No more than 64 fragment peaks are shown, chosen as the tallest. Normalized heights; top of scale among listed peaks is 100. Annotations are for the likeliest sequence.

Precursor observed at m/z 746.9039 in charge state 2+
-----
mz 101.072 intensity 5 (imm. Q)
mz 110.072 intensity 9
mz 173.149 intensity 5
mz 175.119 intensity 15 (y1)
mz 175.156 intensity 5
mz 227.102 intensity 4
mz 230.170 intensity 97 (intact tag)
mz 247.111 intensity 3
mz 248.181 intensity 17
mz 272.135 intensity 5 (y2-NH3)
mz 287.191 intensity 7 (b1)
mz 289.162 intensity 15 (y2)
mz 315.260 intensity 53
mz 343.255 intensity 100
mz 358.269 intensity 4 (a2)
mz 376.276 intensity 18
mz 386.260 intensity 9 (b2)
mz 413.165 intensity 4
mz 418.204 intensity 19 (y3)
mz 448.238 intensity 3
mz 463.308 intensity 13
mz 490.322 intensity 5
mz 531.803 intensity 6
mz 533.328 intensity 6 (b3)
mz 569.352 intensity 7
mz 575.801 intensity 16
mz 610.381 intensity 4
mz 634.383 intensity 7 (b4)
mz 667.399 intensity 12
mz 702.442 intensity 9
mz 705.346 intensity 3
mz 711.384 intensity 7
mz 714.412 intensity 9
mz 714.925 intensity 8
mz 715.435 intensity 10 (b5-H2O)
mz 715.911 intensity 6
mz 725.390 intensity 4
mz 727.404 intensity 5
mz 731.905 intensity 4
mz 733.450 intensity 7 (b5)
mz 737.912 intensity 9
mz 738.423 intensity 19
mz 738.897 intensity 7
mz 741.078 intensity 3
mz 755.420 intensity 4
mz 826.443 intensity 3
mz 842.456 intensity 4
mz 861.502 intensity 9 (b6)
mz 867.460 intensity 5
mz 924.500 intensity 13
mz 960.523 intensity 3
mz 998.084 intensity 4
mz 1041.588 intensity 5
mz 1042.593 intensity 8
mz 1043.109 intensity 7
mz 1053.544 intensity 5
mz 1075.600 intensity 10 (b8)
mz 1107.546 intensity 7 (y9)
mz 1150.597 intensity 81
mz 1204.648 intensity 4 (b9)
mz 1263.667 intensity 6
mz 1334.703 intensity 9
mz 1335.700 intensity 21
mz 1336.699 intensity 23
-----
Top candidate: [+229.1629]-GVFTVQVDENR
Estimated probability: 99%
Mods: a TMT 6/10/11-plex tag on the N-terminus | Chemical formula: C62[13C]4H106N17[15N]O21 | Calculated mass: 1491.7884 Da | Mass error: +3.2 ppm | Explained intensity: 29% | Bond coverage: 9 of 10 | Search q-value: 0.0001 | Order not fixed by the main ion series: V7-D8
Probable second peptide in the scan: [+229.1629]-IPEGEAGFSK[+229.1629], 2+, precursor 746.93. Ions: 376.276 y1; 463.308 y2; 569.352 b3; 610.381 y3; 667.399 y4; 924.500 y7; 1053.544 y8; 1150.597 y9

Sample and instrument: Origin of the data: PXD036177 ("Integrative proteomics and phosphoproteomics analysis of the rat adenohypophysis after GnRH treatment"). Sample: Rattus norvegicus. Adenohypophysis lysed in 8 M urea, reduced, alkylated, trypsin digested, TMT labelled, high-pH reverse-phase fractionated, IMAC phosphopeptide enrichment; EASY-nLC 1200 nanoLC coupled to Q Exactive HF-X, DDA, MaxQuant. The sample was digested using trypsin. Tandem mass spectra were obtained by HCD.